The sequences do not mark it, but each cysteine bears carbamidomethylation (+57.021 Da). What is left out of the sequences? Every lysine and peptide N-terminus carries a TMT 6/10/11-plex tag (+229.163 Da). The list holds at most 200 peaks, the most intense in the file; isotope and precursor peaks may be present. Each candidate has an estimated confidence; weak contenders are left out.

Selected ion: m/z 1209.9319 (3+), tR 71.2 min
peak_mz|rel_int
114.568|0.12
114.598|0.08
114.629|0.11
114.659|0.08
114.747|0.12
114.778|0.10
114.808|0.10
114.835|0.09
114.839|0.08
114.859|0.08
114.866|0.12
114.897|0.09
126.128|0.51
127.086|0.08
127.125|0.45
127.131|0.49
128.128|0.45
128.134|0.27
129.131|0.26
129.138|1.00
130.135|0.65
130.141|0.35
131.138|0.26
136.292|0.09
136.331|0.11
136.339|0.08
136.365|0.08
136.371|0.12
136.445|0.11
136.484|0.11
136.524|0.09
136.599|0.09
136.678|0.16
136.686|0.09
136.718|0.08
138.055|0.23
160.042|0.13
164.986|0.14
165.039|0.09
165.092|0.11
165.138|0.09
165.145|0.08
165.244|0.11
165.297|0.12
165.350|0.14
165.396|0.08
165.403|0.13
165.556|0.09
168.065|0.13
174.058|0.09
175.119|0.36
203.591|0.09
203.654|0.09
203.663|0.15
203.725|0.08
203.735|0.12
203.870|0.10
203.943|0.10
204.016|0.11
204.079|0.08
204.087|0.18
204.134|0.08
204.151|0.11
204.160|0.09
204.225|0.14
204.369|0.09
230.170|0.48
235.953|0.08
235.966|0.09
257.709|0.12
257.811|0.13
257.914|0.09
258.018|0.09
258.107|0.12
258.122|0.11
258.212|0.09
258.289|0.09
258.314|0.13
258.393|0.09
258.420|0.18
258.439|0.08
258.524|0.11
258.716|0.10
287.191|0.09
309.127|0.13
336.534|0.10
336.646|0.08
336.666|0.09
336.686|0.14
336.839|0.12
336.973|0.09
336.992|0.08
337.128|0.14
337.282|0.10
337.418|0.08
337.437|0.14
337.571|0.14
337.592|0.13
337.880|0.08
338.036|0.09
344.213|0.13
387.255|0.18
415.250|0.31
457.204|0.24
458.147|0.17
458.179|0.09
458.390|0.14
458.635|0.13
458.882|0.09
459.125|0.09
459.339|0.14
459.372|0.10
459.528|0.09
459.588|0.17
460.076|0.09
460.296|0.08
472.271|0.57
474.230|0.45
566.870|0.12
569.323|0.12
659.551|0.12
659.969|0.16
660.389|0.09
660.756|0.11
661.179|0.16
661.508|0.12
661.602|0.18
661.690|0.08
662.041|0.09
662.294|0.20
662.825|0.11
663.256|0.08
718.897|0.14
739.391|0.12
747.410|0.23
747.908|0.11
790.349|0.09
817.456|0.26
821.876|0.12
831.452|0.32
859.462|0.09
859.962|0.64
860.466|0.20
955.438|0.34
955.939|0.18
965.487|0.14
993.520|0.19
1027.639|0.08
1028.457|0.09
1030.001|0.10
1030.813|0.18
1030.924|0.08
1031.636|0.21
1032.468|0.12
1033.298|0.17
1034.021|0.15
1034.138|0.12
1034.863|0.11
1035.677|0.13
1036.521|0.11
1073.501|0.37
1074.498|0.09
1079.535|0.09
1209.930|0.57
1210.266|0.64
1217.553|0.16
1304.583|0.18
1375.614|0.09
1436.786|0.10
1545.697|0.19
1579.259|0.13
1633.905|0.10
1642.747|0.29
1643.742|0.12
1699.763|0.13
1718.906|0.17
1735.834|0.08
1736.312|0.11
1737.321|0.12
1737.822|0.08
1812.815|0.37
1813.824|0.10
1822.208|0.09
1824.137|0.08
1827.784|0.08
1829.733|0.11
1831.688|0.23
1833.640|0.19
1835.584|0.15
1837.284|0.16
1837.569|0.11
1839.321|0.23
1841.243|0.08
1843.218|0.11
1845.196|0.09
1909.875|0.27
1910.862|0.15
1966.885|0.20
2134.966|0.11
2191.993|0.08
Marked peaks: 175.119 = y1, 474.230 = y4, 662.294 = y6, 790.349 = y7, 1073.501 = y10, 1217.553 = y12, 1304.583 = y13, 1375.614 = y14, 1545.697 = y16, 1642.747 = y17, 821.876 = y17++, 1699.763 = y18, 1812.815 = y19, 1909.875 = y20, 955.438 = y20++, 1966.885 = y21, 2134.966 = y23, 2191.993 = y24, 287.191 = b1, 344.213 = b2, 415.250 = b3, 472.271 = b4, 569.323 = b5, 739.391 = b7, 965.487 = b9, 1079.535 = b11, 1436.786 = b12, 718.897 = b12++, 747.410 = b13++, 831.452 = b15++, 1718.906 = b16, 859.962 = b16++, 993.520 = b19++, 457.204 = y4-NH3, 387.255 = a3, 1209.930 = precursor+++, 258.107 = internal-GSP[Oxidation], 230.170 = tag ion, 126.128 = tag reporter, 127.125 = tag reporter, 127.131 = tag reporter, 128.128 = tag reporter, 128.134 = tag reporter, 129.131 = tag reporter, 129.138 = tag reporter, 130.135 = tag reporter, 130.141 = tag reporter, 131.138 = tag reporter, 747.908 = b13++ iso1, 860.466 = b16++ iso1, 955.939 = y20++ iso1, 1074.498 = y10 iso1, 1210.266 = precursor+++ iso1, 1643.742 = y17 iso1, 1813.824 = y19 iso1, 1910.862 = y20 iso1
What it could be:
1) GGAGPP[Oxidation]GPEGGKGPAGPP[Oxidation]GPP[Oxidation]GASGSP[Oxidation]GLQGMP[Oxidation]GER, probability 0.70

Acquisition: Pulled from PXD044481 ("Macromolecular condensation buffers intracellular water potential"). Species sampled: Mus musculus. Sample conditions: material: primary lung fibroblasts; tmt channels: control, hypoosmotic, hyperosmotic, low temperature, high temperature (duplicates) mixed in one run. Protease: trypsin. MS instrument: Q Exactive | fragmentation: HCD.